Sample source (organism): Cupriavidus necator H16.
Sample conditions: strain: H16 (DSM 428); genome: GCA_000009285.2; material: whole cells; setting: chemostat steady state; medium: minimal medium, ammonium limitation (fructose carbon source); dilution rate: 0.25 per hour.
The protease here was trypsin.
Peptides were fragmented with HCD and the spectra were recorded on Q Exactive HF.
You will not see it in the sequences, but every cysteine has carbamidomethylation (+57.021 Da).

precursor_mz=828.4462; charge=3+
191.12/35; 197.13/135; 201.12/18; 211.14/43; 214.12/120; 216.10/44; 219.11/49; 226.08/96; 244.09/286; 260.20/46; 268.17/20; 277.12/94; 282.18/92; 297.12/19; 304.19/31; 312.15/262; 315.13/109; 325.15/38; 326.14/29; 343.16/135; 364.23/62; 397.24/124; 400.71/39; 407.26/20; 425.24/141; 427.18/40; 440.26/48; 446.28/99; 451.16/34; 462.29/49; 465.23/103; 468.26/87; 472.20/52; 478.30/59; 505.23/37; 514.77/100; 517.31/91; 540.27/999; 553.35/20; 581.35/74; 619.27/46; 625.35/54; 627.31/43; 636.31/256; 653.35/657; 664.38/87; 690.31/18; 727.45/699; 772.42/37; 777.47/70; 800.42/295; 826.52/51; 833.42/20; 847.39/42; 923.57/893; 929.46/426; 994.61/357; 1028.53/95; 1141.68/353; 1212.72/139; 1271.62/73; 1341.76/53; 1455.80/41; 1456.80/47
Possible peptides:
#1 [Delta:H(2)C(2)]-IGDIDLFEVNEAFAPVPLAWLK: 90%
Modified residues: an acetaldehyde adduct on the N-terminus
Calculated mass: 2482.3148 Da
Precursor error: +0.8 ppm
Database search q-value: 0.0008
From protein: Acetyl-CoA C-acyltransferase (H16_B0759, Q0K368)
Protein positions: 306-327
Protein's organism: Cupriavidus necator
Order not fixed by the main ion series: I1-G2, P17-L18, L21-K22
Peak annotations:
m/z 191.12: int(AF-28)
m/z 197.13: b2
m/z 211.14: int(PL)
m/z 214.12: int(VN)
m/z 216.10: int(NE-28)
m/z 219.11: int(AF)
m/z 226.08: int(NE-18)
m/z 244.09: int(NE)
m/z 260.20: y2
m/z 268.17: int(APV)
m/z 277.12: int(FE)
m/z 282.18: int(PLA)
m/z 297.12: int(NEA-18)
m/z 312.15: b3
m/z 315.13: int(NEA)
m/z 325.15: int(EVN-18)
m/z 343.16: int(EVN)
m/z 364.23: y6^2
m/z 397.24: a4
m/z 407.26: int(PVPL)
m/z 425.24: b4
m/z 446.28: y3
m/z 462.29: y8^2
m/z 468.26: int(PLAW)
m/z 472.20: int(EVNE)
m/z 478.30: int(PVPLA)
m/z 505.23: int(DLFE)
m/z 517.31: y4
m/z 540.27: b5
m/z 581.35: int(PLAWL)
m/z 625.35: a6
m/z 653.35: b6
m/z 664.38: int(PVPLAW)
m/z 727.45: y6
m/z 772.42: a7
m/z 800.42: b7
m/z 826.52: y7
m/z 923.57: y8
m/z 929.46: b8
m/z 994.61: y9
m/z 1028.53: b9
m/z 1141.68: y10
m/z 1212.72: y11
m/z 1271.62: b11
m/z 1341.76: y12
m/z 1455.80: y13
m/z 1456.80: y13 M+1